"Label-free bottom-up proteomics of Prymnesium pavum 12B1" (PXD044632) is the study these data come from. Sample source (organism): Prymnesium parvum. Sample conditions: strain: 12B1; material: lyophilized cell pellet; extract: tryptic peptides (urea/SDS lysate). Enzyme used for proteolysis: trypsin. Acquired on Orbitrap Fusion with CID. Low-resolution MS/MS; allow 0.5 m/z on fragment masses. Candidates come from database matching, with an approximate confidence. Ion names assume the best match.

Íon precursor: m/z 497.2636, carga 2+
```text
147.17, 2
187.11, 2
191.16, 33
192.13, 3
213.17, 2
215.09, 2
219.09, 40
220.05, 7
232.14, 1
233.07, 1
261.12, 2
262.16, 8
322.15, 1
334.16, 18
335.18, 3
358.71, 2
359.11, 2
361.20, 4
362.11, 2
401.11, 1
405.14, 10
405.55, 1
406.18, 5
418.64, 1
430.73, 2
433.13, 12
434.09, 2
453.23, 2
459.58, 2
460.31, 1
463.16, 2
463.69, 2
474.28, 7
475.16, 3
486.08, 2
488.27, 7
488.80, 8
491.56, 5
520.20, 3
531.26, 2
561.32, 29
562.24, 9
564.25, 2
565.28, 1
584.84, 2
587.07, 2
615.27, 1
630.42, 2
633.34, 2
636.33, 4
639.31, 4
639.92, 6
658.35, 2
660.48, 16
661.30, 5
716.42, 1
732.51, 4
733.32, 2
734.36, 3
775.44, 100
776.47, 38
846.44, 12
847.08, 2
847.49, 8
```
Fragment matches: 262.16 (y2 +DK); 361.20 (y3 +V); 474.28 (y4 +L); 561.32 (y5 +S); 660.48 (y6 +V); 775.44 (y7 +D); 846.44 (y8 +A); 219.09 (b2 +FA); 334.16 (b3 +D); 433.13 (b4 +V); 520.20 (b5 +S); 633.34 (b6 +L); 732.51 (b7 +V); 191.16 (a2); 405.14 (a4); 488.27 (precursor-18^2); 434.09 (b4 isotope); 562.24 (y5 isotope); 661.30 (y6 isotope); 733.32 (b7 isotope); 776.47 (y7 isotope)
Interpretation: FADVSLVDK (99%)
Modifications: none; Calculated monoisotopic mass: 992.5179 Da; Error: -5.2 ppm; Matched intensity: 76%; Bond coverage: 7 of 8; Measured neutral mass: 992.513 Da